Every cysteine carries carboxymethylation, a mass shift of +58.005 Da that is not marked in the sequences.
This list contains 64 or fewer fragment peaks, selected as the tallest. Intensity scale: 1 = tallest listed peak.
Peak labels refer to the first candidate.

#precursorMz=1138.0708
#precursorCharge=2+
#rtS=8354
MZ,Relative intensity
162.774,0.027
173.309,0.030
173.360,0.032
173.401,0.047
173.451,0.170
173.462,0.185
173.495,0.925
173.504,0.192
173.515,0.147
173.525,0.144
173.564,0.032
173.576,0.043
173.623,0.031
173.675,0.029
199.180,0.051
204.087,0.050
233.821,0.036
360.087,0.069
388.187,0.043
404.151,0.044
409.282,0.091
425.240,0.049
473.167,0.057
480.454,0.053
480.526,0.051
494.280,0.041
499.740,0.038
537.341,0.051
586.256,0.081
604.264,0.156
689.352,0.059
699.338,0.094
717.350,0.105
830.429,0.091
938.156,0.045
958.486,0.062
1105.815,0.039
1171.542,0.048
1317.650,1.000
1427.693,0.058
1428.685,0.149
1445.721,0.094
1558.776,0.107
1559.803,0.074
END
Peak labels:
1317.650: y11
1445.721: y12
1558.776: y13
388.187: b3
604.264: b5
717.350: b6
830.429: b7
958.486: b8
1427.693: y12-H2O
1428.685: y12-NH3
586.256: b5-H2O
699.338: b6-H2O
199.180: a2
689.352: a6
404.151: LCE internal
Best match: LLCESLLQPGCQLESLWVK
Estimated probability: 90%
Modified residues: only the fixed ones
Chemical formula: C101H163N23O32S2
Theoretical neutral mass: 2274.1276 Da
Share of listed intensity explained: 44%
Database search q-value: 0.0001
Precursor neutral mass: 2274.127 Da

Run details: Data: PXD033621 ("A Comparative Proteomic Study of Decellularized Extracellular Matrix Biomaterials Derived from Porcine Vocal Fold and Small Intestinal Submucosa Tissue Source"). The sample was prepared from Sus scrofa. Sample conditions: material: vocal fold; treatment: native (not decellularized). enzyme=trypsin. Measured on Orbitrap Fusion.